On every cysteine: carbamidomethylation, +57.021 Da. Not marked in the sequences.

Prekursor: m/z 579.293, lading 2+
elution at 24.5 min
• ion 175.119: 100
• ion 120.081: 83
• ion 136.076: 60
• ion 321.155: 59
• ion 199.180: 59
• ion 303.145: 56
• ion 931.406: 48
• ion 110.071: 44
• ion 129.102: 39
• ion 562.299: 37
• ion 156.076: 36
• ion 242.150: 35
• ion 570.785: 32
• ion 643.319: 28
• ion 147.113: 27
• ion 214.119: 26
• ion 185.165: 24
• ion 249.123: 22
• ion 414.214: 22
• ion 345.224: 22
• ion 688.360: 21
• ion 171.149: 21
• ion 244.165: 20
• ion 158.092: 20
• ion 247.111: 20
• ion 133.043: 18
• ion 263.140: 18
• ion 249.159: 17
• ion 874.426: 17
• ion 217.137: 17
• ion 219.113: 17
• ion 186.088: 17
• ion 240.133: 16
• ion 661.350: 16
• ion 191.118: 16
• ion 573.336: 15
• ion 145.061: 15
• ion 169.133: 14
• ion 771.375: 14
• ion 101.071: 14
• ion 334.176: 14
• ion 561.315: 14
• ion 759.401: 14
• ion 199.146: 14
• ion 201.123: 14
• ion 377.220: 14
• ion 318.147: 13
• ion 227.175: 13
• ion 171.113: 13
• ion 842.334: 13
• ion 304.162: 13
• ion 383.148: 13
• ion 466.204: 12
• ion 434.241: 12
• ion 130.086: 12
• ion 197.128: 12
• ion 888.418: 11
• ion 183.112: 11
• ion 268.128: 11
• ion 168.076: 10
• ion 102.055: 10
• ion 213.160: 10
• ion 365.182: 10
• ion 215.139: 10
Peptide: LICQGFYTR
P(correct): 0.98
Theoretical neutral mass: 1156.5699 Da | Share of listed intensity explained: 31% | Bonds covered: 4 of 8 | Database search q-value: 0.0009 | Observed mass: 1156.571 Da
Fragment annotation:
• ion 175.119: 100 "y1+"
• ion 120.081: 83 "immonium F"
• ion 136.076: 60 "immonium Y"
• ion 321.155: 59 "none"
• ion 199.180: 59 "a2+"
• ion 303.145: 56 "none"
• ion 931.406: 48 "y7+"
• ion 110.071: 44 "none"
• ion 129.102: 39 "none"
• ion 562.299: 37 "none"
• ion 156.076: 36 "none"
• ion 242.150: 35 "none"
• ion 570.785: 32 "none"
• ion 643.319: 28 "y5+"
• ion 147.113: 27 "none"
• ion 214.119: 26 "none"
• ion 185.165: 24 "none"
• ion 249.123: 22 "none"
• ion 414.214: 22 "none"
• ion 345.224: 22 "none"
• ion 688.360: 21 "none"
• ion 171.149: 21 "none"
• ion 244.165: 20 "none"
• ion 158.092: 20 "y1-NH3+"
• ion 247.111: 20 "none"
• ion 133.043: 18 "immonium C(cam)"
• ion 263.140: 18 "none"
• ion 249.159: 17 "none"
• ion 874.426: 17 "none"
• ion 217.137: 17 "none"
• ion 219.113: 17 "none"
• ion 186.088: 17 "none"
• ion 240.133: 16 "none"
• ion 661.350: 16 "none"
• ion 191.118: 16 "none"
• ion 573.336: 15 "none"
• ion 145.061: 15 "none"
• ion 169.133: 14 "none"
• ion 771.375: 14 "y6+"
• ion 101.071: 14 "immonium Q"
• ion 334.176: 14 "none"
• ion 561.315: 14 "none"
• ion 759.401: 14 "none"
• ion 199.146: 14 "none"
• ion 201.123: 14 "none"
• ion 377.220: 14 "none"
• ion 318.147: 13 "none"
• ion 227.175: 13 "b2+"
• ion 171.113: 13 "none"
• ion 842.334: 13 "none"
• ion 304.162: 13 "none"
• ion 383.148: 13 "none"
• ion 466.204: 12 "y7++"
• ion 434.241: 12 "none"
• ion 130.086: 12 "none"
• ion 197.128: 12 "none"
• ion 888.418: 11 "none"
• ion 183.112: 11 "none"
• ion 268.128: 11 "none"
• ion 168.076: 10 "none"
• ion 102.055: 10 "none"
• ion 213.160: 10 "none"
• ion 365.182: 10 "none"
• ion 215.139: 10 "none"

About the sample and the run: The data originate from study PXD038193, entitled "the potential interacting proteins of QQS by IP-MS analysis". Sample source (organism): Arabidopsis thaliana. Experimental condition: material: anthers; time: flower stage 12-15; genotype: wild type; extract: anti-FLAG immunoprecipitation. The proteins had been digested by trypsin. Tandem mass spectra were obtained on LTQ by means of HCD fragmentation.